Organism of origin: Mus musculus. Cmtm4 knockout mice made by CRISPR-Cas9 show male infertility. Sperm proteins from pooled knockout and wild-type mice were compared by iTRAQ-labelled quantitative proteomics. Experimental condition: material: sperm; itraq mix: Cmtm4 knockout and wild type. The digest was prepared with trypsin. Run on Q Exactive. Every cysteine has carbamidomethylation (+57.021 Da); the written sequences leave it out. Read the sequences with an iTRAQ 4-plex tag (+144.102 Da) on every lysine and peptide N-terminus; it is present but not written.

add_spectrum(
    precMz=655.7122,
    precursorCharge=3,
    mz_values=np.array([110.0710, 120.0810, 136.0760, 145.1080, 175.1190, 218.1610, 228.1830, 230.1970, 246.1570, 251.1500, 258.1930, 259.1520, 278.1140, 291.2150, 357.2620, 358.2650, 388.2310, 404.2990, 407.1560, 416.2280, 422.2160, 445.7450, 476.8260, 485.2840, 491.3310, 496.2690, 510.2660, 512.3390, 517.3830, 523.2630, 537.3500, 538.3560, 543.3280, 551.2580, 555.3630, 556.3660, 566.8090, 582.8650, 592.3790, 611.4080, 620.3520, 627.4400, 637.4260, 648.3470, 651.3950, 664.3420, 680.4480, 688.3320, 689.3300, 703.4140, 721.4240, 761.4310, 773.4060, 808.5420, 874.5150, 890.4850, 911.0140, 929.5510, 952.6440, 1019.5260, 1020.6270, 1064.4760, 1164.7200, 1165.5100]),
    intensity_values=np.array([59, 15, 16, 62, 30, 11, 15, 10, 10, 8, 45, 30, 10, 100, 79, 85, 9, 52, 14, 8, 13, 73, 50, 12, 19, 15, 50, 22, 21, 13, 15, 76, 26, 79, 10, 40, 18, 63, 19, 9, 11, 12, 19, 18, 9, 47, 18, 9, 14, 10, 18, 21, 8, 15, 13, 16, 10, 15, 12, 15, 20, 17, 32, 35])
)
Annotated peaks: 110.0710 [imm. H], 136.0760 [imm. Y], 145.1080 [cleaved tag], 259.1520 [b1], 291.2150 [y1], 404.2990 [y2], 422.2160 [b2], 476.8260 [y5²⁺], 485.2840 [int PDK], 517.3830 [y3], 523.2630 [a3], 551.2580 [b3], 582.8650 [y7²⁺], 648.3470 [int PDKY], 651.3950 [y8²⁺], 664.3420 [b4], 680.4480 [y4], 761.4310 [int PDKYI], 874.5150 [int PDKYIL], 952.6440 [y5], 1164.7200 [y7]
Putative IDs:
1. NYELHPDKYILK 99%
Modified residues: only the fixed ones
Chemical formula: C84[13C]9H145N20[15N]3O23
Calculated monoisotopic mass: 1964.1097 Da
Share of listed intensity explained: 43%
Cleavages seen: 10 of 11
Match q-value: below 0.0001
Residues whose order the peaks leave open: P6-D7